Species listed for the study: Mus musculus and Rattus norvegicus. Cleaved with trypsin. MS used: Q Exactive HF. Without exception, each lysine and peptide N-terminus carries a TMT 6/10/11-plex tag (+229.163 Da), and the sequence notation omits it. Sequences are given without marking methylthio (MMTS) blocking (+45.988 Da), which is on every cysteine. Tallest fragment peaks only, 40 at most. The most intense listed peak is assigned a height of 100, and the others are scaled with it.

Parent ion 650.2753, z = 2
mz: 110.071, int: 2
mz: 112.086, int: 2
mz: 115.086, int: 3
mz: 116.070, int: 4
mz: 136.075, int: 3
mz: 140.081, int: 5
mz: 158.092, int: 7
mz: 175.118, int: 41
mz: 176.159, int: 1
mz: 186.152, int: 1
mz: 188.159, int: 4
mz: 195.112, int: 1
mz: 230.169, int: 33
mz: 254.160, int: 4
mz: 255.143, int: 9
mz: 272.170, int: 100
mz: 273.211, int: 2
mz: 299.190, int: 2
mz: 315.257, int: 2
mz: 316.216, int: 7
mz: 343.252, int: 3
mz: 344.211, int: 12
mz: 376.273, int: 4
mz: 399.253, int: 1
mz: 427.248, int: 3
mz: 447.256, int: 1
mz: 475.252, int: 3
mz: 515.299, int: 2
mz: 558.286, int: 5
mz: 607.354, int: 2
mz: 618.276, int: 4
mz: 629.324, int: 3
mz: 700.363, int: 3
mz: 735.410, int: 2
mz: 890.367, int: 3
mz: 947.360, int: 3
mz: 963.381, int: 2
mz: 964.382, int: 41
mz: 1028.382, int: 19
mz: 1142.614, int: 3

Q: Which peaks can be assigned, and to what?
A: 175.118 -> y1 +R, 272.170 -> y2 +P, 344.211 -> b1 +N, 475.252 -> b2 +M, 1028.382 -> b7, 158.092 -> y1-NH3, 254.160 -> y2-H2O, 255.143 -> y2-NH3, 558.286 -> b3-CH4SO, 629.324 -> b4-CH4SO, 700.363 -> b5-CH4SO, 964.382 -> b7-CH4SO, 316.216 -> a1, 447.256 -> a2, 618.276 -> p-CH4SO²⁺, 112.086 -> R-NH3 immonium, 230.169 -> tag ion

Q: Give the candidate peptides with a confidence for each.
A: NMM[+15.9949]AACDPR (prob. 0.95)

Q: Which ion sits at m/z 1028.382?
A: Identity of m/z 1028.382: b7 - the first 7 residues (NMMAACD), charge 1+.

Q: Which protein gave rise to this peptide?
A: Tubulin beta-3 chain (Tubb3, Q9ERD7, Mus musculus), residues 298 to 306; number of other genes with the same peptide: 13.

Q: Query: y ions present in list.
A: y1 and y2.

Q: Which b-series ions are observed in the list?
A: b1, b2 and b7.